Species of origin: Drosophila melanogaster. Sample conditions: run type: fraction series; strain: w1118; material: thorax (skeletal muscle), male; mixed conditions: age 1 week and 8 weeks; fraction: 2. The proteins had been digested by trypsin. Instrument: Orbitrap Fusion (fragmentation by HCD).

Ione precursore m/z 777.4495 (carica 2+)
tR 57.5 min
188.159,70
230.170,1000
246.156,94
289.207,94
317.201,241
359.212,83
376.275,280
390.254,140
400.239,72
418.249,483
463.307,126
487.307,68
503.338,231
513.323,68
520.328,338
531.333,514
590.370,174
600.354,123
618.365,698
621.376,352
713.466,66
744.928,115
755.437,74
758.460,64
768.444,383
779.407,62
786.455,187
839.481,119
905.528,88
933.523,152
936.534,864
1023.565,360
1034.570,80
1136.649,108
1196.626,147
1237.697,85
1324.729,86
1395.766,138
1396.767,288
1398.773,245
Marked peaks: tag ion 230.170, a1 289.207, b1 317.201, y1 376.275, a2 390.254, b2-H2O 400.239, b2 418.249, y2 463.307, a3 503.338, b3-H2O 513.323, y3 520.328, b3 531.333, a4 590.370, b4-H2O 600.354, b4 618.365, y4 621.376, a6 758.460, y5 768.444, b6 786.455, y6 839.481, a7 905.528, b7 933.523, y7 936.534, y8 1023.565, b8 1034.570, y9 1136.649, y10 1237.697
Best hit: (tmt)-STLSPAFTGSK(tmt)
Conf.: 99%
Molecular formula: C64[13C]8H118N14[15N]2O21; Mass error: -1.4 ppm; Explained intensity: 83%; Residues whose order the peaks leave open: none